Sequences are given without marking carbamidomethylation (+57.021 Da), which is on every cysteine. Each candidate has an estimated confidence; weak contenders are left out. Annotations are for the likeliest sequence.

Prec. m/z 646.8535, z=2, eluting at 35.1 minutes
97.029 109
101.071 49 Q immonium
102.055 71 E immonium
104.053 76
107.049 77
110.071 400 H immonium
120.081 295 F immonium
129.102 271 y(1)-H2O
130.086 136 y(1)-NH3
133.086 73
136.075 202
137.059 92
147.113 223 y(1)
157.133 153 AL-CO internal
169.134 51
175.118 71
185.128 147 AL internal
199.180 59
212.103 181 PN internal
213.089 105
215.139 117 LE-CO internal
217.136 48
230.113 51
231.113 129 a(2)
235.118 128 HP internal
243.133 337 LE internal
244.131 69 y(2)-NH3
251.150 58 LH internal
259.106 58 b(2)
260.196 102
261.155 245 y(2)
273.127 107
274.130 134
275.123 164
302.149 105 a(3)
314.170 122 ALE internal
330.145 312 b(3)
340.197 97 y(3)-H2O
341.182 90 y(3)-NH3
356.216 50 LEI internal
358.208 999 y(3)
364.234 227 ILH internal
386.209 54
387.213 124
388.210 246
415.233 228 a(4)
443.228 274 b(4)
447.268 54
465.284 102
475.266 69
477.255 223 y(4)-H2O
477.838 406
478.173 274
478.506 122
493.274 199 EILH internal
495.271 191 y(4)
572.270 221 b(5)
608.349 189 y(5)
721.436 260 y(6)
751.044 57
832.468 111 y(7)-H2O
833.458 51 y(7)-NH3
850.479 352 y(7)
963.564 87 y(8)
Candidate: (pyro)-QFALEILHPNK
P(correct): 0.99
Modifications: cyclisation to pyroglutamate on the N-terminus; Calculated monoisotopic mass: 1291.6925 Da; Intensity explained: 71%; Bond coverage: 9 of 10; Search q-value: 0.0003; Source protein: 40S ribosomal protein S24 (PF3D7_0519400, Q8I3R6); Protein's organism: Plasmodium falciparum; Stretches of unproven order: Q1-F2

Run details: Origin (species): Plasmodium falciparum 3D7. The protease here was trypsin. These are HCD spectra acquired on Q Exactive HF.